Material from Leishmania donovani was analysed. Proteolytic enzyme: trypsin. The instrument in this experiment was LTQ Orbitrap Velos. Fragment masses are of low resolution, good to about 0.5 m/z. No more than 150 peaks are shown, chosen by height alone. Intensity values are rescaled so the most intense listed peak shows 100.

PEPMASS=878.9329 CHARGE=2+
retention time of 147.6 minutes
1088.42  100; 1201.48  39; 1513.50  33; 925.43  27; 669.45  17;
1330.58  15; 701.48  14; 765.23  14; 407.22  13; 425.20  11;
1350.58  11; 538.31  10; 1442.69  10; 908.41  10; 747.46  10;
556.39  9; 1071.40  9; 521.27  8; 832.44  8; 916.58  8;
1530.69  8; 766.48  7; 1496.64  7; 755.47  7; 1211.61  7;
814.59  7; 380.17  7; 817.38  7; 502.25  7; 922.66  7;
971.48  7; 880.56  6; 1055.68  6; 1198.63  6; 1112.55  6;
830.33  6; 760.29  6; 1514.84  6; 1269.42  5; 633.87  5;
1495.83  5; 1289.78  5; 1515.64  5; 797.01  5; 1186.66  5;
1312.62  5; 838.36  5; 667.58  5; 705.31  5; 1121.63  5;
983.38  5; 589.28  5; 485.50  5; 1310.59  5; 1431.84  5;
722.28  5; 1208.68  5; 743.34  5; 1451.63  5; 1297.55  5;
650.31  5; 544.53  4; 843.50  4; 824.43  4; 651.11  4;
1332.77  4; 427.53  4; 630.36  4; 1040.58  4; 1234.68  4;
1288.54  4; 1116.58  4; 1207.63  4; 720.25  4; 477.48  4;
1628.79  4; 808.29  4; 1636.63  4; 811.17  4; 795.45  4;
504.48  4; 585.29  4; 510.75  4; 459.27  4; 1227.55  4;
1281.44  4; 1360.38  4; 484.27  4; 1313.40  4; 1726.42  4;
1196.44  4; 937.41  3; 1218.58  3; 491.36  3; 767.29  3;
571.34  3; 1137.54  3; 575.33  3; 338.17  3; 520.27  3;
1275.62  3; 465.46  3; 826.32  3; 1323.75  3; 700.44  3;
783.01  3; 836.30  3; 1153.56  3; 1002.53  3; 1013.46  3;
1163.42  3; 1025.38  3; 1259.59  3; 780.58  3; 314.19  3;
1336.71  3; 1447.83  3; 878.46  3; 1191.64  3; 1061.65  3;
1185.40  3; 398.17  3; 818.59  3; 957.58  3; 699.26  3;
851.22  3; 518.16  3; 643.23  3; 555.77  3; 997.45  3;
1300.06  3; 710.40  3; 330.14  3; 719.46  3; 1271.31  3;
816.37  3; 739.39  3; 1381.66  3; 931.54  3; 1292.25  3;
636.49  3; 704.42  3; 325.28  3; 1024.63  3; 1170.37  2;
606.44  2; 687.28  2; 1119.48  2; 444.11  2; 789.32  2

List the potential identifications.
ILSLEIYC(cam)DENYPK
Estimated confidence: 99%
Next best: none found

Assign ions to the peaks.
| m/z | ion |
|---|---|
| 1088.42 | y8 |
| 1201.48 | y9 |
| 1513.50 | b12 |
| 925.43 | y7 |
| 669.45 | b6 |
| 1330.58 | y10 |
| 765.23 | y6 |
| 407.22 | y3 |
| 1350.58 | b11 |
| 538.31 | b5-H2O |
| 908.41 | y7-NH3 |
| 747.46 | y6-H2O |
| 556.39 | b5 |
| 1071.40 | y8-NH3 |
| 521.27 | y4 |
| 832.44 | b7 |
| 1530.69 | y12 |
| 1496.64 | b12-NH3 |
| 650.31 | y5 |
| 1218.58 | b10-H2O |
| 314.19 | b3 |